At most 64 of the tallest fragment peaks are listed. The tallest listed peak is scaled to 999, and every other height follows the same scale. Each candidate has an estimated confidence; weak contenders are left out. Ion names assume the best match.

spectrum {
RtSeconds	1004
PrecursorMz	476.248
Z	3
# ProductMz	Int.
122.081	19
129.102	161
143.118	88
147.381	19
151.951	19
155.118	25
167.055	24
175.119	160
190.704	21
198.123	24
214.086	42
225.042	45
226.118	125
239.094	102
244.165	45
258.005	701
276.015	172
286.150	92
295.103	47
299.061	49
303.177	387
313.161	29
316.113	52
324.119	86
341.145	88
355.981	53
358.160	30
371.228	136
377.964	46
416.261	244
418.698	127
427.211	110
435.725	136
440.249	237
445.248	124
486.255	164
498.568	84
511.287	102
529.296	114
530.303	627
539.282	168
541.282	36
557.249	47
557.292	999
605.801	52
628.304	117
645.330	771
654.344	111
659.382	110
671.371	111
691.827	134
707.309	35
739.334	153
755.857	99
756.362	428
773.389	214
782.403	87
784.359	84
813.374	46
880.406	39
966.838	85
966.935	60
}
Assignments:
| m/z | ion |
|---|---|
| 175.12 | y1 +R |
| 303.18 | y2 +Q |
| 416.26 | y3 +I |
| 530.30 | y4 +N |
| 645.33 | y5 +D |
| 773.39 | y6 +Q |
| 435.73 | y7²⁺ +P |
| 371.23 | b3 +KLE |
| 486.26 | b4 +D |
| 557.29 | b5 +A |
| 654.34 | b6 +P |
| 782.40 | b7 +Q |
| 286.15 | y2-NH3 |
| 628.30 | y5-NH3 |
| 756.36 | y6-NH3 |
| 427.21 | y7-NH3²⁺ |
| 539.28 | b5-H2O |
| 880.41 | b8-NH3 |
| 529.30 | a5 |
| 198.12 | internal PQ-CO |
| 226.12 | internal PQ |
| 316.11 | internal EDA |
| 341.15 | internal PQD |
| 358.16 | internal LED |
Putative peptide: KLEDAPQDNIQR
Confidence: almost certain
Not ruled out: -
Formula: C59H99N19O22
Protein match: Lecithin-cholesterol acyltransferase (SS50377_15489, V6LL74)
Species: Spironucleus salmonicida
Order not fixed by the main ion series: K1-E3

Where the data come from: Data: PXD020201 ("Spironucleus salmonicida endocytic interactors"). Organism(s): Spironucleus salmonicida. Native anti-HA co-immunoprecipitation from wild-type and HA-CHC transgenic S. salmonicida trophozoites without cross-linking; SDS-PAGE, Instant blue staining, in-gel trypsin digestion; label-free LC-MS/MS on Orbitrap Fusion Lumos; Scaffold spectral-count filtering. Sample details: extract: native anti-HA co-immunoprecipitation eluate. enzyme=trypsin. The peptides were measured on Orbitrap Fusion Lumos.